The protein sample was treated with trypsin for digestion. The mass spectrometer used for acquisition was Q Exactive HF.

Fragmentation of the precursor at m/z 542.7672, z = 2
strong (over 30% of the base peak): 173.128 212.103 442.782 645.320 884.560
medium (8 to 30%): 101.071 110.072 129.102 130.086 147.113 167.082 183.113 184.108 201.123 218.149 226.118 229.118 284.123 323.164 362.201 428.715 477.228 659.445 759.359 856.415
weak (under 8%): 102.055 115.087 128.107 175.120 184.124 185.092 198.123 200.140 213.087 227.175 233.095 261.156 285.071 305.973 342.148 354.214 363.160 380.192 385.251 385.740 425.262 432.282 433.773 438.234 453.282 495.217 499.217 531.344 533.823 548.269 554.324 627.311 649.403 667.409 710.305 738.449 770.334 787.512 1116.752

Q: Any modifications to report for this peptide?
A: No, none to report.

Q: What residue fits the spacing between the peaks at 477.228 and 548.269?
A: With a residue mass of 71.037, alanine (A) matches the gap of 71.041.

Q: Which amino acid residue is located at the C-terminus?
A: K (lysine).

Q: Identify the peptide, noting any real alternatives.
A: IDPNPADSQK
Conf.: 0.99

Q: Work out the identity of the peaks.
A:
  101.07 immonium Q
  129.10 y1-H2O
  130.09 y1-NH3
  147.11 y1
  201.12 a2
  229.12 b2
  284.12 internal PAD
  323.16 y6 2+
  362.20 y3
  380.19 y7 2+
  428.72 y8 2+
  477.23 y4
  495.22 internal PNPAD
  499.22 internal PADSQ
  548.27 y5
  627.31 y6-H2O
  645.32 y6
  759.36 y7
  856.42 y8

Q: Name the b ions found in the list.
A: b2.

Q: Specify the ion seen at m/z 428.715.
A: That's y8 2+ at m/z 428.715, in other words the last 8 residues (PNPADSQK), charge 2+.

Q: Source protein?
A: TIP41-like protein (TIPRL, O75663), residues 258 to 267.